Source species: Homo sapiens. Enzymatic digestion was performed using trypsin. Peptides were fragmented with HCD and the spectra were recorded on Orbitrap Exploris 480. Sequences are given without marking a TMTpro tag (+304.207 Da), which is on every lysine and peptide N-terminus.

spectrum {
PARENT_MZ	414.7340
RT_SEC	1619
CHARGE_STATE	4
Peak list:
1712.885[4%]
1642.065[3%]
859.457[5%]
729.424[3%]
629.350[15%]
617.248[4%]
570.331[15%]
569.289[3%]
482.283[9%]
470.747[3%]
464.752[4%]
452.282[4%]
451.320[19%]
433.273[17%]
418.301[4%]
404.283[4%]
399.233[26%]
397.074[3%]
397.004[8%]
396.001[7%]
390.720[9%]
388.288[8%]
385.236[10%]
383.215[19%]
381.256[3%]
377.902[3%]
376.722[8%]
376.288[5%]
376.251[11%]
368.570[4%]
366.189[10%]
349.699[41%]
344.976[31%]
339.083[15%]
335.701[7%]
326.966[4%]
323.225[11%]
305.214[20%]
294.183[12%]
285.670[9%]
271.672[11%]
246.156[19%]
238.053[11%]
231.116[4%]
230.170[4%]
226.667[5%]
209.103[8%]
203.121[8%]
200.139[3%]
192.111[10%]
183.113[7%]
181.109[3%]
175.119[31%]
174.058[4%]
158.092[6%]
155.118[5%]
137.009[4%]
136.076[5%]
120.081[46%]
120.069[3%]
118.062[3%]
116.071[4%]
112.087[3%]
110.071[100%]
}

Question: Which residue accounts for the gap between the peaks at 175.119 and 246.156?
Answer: Gap: 71.037 | Match: alanine (A) | Residue mass: 71.037

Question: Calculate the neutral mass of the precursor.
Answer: Using (m/z − 1.00728) × 4, the mass is 1654.907 Da.

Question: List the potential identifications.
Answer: AGHQVMVFVHAR
Estimated confidence: 99%
Alternative assignments: -

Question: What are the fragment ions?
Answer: 175.119 y1, 246.156 y2, 383.215 y3, 192.111 y3(2+), 482.283 y4, 629.350 y5, 859.457 y7, 376.251 b1, 433.273 b2, 570.331 b3, 285.670 b3(2+), 349.699 b4(2+), 399.233 b5(2+), 464.752 b6(2+), 158.092 y1-NH3, 366.189 y3-NH3, 390.720 b5-NH3(2+), 181.109 int. HA-CO, 203.121 int. VM-CO, 209.103 int. HA, 231.116 int. VM, 110.071 imm H, 112.087 imm R-NH3, 120.081 imm F, 305.214 tag ion

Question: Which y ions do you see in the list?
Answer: y1, y2, y3, y4, y5 and y7.

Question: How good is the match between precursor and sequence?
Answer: The deviation from the calculated m/z of 414.7335 is +1.1 ppm.

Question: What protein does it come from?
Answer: Activating signal cointegrator 1 complex subunit 3 (ASCC3, Q8N3C0), residues 714 to 725.

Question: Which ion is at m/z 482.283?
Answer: That's y4 at m/z 482.283, in other words the last 4 residues (VHAR), charge 1+.